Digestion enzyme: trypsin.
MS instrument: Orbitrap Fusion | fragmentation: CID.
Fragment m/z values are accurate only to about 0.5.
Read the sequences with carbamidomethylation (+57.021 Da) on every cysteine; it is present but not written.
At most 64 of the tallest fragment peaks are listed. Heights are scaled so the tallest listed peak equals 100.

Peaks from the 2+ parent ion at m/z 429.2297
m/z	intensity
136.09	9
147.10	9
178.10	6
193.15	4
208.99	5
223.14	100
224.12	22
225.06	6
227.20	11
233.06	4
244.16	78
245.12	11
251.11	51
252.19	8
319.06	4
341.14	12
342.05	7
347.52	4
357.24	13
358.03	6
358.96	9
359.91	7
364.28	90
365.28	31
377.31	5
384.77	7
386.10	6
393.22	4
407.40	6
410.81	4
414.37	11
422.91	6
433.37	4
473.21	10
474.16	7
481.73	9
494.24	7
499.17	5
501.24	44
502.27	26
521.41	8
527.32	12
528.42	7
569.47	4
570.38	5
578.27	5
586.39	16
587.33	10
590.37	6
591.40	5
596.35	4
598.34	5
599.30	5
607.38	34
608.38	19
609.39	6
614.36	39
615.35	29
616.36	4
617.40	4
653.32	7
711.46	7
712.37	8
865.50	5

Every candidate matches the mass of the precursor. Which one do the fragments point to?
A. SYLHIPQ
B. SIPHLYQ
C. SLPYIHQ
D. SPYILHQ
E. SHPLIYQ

Best fit: A

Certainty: 0.99
Ions assigned: 223.14: a2, 364.28: b3, 244.16: y2, 251.11: b2, 501.24: b4, 614.36: b5, 607.38: y5, 365.28: b3 13C, 586.39: a5, 357.24: y3, 227.20: y2-NH3, 136.09: immonium Y, 147.10: y1, 711.46: b6, 494.24: y4, 590.37: y5-NH3, 596.35: b5-H2O, 233.06: b2-H2O